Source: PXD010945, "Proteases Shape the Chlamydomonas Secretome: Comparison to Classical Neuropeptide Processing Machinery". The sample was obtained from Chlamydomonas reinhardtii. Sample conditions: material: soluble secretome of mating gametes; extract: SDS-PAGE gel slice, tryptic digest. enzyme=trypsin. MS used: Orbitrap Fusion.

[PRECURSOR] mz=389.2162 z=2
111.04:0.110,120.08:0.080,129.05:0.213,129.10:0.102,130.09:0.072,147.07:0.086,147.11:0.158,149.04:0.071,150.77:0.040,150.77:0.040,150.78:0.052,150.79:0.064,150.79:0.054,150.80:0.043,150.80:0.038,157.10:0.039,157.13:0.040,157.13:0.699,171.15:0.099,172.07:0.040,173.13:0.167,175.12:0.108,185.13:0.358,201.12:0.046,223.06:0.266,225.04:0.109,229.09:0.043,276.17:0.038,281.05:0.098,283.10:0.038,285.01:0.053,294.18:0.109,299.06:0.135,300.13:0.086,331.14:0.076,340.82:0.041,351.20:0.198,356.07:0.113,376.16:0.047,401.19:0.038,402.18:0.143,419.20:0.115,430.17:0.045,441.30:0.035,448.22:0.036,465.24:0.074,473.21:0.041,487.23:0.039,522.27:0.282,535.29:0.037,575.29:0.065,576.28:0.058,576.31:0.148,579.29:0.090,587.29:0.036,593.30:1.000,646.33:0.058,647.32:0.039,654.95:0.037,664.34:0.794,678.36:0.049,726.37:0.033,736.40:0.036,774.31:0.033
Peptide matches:
1. LAAGNGFK [secure, 99%]
Mods: none
Intensity explained: 57%
Bonds covered: 7 of 7
Source protein: phosphoglucomutase (alpha-D-glucose-1,6-bisphosphate-dependent) (CHLRE_06g278210v5, A8J8Z1)
Observed mass: 776.418 Da
Annotation: 120.08 = immonium F, 129.10 = y1-H2O, 130.09 = y1-NH3, 147.11 = y1, 157.13 = a2, 172.07 = internal GN, 185.13 = b2, 229.09 = internal GNG, 276.17 = y2-H2O, 294.18 = y2, 300.13 = internal AGNG, 351.20 = y3, 376.16 = internal GNGF, 448.22 = y4-NH3, 465.24 = y4, 522.27 = y5, 576.28 = y6-NH3, 593.30 = y6, 647.32 = y7-NH3, 664.34 = y7